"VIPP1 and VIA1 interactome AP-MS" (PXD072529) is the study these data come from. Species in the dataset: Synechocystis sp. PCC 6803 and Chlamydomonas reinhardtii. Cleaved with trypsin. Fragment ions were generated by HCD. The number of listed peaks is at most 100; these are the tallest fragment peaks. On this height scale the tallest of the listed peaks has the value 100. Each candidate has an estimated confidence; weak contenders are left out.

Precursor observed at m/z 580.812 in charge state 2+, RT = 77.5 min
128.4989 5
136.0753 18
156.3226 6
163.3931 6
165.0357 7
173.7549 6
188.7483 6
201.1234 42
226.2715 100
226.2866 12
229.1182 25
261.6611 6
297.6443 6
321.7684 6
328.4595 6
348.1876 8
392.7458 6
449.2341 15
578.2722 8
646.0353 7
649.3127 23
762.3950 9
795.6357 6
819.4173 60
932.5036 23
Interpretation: DLIGLAETGSGK
Match confidence: high
Modified residues: none
Formula: C49H85N13O19
Calculated monoisotopic mass: 1159.6085 Da
Share of listed intensity explained: 51%
Bond coverage: 7 of 11
Protein: RNA helicase (CHLRE_01g028200v5, A0A2K3E6J3)
Protein positions: 93-104
Species: Chlamydomonas reinhardtii
Observed mass: 1159.609 Da
Residues the ladder does not order: D1-L2, G9-K12
Peak assignments: 348.1876 y4 | 449.2341 y5 | 578.2722 y6 | 649.3127 y7 | 762.3950 y8 | 819.4173 y9 | 932.5036 y10 | 229.1182 b2 | 201.1234 a2